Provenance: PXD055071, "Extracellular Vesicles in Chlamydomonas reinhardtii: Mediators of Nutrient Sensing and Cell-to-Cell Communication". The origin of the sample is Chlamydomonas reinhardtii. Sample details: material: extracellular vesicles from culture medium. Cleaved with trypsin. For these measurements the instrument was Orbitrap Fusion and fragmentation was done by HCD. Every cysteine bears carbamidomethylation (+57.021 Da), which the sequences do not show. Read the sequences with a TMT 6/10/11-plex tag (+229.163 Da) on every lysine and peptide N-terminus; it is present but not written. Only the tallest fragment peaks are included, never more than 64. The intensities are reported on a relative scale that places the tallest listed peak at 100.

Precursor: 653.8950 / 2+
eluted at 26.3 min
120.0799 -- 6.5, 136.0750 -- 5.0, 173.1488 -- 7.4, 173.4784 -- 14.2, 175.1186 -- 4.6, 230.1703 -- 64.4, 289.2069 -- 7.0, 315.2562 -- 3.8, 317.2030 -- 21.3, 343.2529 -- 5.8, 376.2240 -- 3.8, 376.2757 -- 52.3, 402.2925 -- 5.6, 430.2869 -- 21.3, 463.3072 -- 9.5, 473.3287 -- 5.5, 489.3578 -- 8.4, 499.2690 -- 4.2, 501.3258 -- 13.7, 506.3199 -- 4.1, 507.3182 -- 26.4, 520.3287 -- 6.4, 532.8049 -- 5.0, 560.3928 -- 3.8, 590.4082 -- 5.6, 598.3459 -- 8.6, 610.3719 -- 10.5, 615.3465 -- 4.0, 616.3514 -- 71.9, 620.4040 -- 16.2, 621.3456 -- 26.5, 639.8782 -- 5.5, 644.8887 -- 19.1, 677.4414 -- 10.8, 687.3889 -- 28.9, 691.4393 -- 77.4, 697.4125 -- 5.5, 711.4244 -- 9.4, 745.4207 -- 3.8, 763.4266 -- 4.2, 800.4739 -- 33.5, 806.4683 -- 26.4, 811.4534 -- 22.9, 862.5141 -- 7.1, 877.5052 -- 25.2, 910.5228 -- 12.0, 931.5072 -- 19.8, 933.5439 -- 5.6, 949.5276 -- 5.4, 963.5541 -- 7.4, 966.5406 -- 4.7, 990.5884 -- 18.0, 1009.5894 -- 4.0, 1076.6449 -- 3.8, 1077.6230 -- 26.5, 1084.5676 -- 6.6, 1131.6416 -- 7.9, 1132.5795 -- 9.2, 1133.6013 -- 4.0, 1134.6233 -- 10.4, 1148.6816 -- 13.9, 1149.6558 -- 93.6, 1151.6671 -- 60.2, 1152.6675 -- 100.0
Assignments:
376.2757	y1
507.3182	y2
620.4040	y3
691.4393	y4
806.4683	y5
877.5052	y6
990.5884	y7
317.2030	b1
430.2869	b2
501.3258	b3
616.3514	b4
687.3889	b5
800.4739	b6
931.5072	b7
598.3459	b4-H2O
289.2069	a1
402.2925	a2
473.3287	a3
644.8887	p-H2O++
230.1703	tag ion
What it could be:
1. SLADALMK, probability 99%
Intensity explained: 49%
Bonds covered: 7 of 7
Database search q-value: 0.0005
Protein: Serine hydroxymethyltransferase (CHLRE_06g293950v5, A0A2K3DQH9)
Residues: 342-349
Species: Chlamydomonas reinhardtii
Precursor neutral mass: 1305.775 Da
Order taken from the database: none